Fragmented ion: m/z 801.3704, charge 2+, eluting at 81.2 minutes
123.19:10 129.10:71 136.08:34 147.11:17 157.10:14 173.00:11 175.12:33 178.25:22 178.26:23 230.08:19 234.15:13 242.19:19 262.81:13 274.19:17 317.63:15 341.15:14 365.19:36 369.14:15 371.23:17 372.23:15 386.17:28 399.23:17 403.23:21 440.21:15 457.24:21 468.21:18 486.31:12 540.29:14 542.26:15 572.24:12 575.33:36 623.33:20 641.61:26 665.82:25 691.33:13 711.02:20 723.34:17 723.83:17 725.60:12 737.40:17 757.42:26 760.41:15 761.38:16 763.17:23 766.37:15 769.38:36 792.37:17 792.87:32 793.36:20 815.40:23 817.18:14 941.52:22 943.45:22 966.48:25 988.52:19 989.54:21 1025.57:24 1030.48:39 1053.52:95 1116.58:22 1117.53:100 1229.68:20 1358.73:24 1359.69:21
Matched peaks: 175.12 -> y1 +R, 274.19 -> y2 +V, 403.23 -> y3 +E, 540.29 -> y4 +H, 815.40 -> y6 +QM(+15.99), 943.45 -> y7 +Q, 1030.48 -> y8 +S, 1117.53 -> y9 +S, 665.82 -> y11++ +NV, 157.10 -> b2 +GV, 386.17 -> b4 +DN, 623.33 -> y5-CH4SO, 966.48 -> y8-CH4SO, 1053.52 -> y9-CH4SO, 369.14 -> b4-NH3, 468.21 -> b5-NH3, 129.10 -> a2, 792.37 -> precursor-H2O++, 792.87 -> precursor-NH3++
ID: GVDNVSSQQM(+15.99)HEVR 99%
Calculated mass: 1600.7264 Da | Precursor mass error: -0.1 ppm | Cleavages seen: 11 of 13 | Measured neutral mass: 1600.726 Da

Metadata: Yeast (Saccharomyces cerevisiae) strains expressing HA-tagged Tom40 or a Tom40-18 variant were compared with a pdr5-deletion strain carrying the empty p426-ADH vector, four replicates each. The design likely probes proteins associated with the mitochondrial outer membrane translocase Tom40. Recorded for this sample: organism: Saccharomyces cerevisiae. The digestion used trypsin. Fragmentation: HCD.